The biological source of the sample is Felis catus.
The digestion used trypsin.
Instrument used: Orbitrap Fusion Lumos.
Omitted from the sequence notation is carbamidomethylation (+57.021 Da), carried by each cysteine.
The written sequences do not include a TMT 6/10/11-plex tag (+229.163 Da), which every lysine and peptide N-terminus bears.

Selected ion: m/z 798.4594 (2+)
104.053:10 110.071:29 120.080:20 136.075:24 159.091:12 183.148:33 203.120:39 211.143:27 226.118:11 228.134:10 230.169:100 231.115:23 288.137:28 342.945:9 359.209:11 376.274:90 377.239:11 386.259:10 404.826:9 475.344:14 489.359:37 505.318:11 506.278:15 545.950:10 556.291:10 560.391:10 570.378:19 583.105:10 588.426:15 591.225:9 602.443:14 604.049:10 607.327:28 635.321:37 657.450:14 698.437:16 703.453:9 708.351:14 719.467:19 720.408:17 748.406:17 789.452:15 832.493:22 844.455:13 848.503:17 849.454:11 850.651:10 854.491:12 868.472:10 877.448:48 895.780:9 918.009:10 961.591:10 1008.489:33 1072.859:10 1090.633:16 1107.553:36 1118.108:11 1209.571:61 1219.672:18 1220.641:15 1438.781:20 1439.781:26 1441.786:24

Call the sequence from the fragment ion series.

The precursor ion at m/z 798.4594 carries charge 2+, so its neutral mass is 1594.904 Da.

y fragments, read from the C-terminus, starting with one water and one proton (19.018):
y1 376.274: +357.256 = K(+229.16)
y2 489.359: +113.085 = L/I
y3 588.426: +99.067 = V
y4 719.467: +131.041 = M
y5 848.503: +129.036 = E
y6 961.591: +113.088 = L/I
y7 1090.633: +129.042 = E
y8 1219.672: +129.039 = E
Remainder from the last y ion to MH+: 376.24 = F with the terminal +229.16

From the N-terminus, the b series, with one proton (1.007) as its origin:
b1 377.239: +376.232 = F with the terminal +229.16
b2 506.278: +129.039 = E
b3 635.321: +129.043 = E
b4 748.406: +113.085 = L/I
b5 877.448: +129.042 = E
b6 1008.489: +131.041 = M
b7 1107.553: +99.064 = V
b8 1220.641: +113.088 = L/I
MH+ less water exceeds the last b ion by 357.26, corresponding to K(+229.16)

With a calculated mass of 1594.905 Da, FEELEMVLK is the matched peptide. Telling L from I takes more than these masses.

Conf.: confident, 99%
Ion assignments:
| m/z | ion |
|---|---|
| 104.05 | imm(M) |
| 120.08 | imm(F) |
| 230.17 | tag ion |
| 376.27 | y1 |
| 377.24 | b1 |
| 489.36 | y2 |
| 506.28 | b2 |
| 588.43 | y3 |
| 607.33 | a3 |
| 635.32 | b3 |
| 719.47 | y4 |
| 720.41 | a4 |
| 748.41 | b4 |
| 789.45 | prec-H2O++ |
| 848.50 | y5 |
| 849.45 | a5 |
| 877.45 | b5 |
| 961.59 | y6 |
| 1008.49 | b6 |
| 1090.63 | y7 |
| 1107.55 | b7 |
| 1219.67 | y8 |
| 1220.64 | b8 |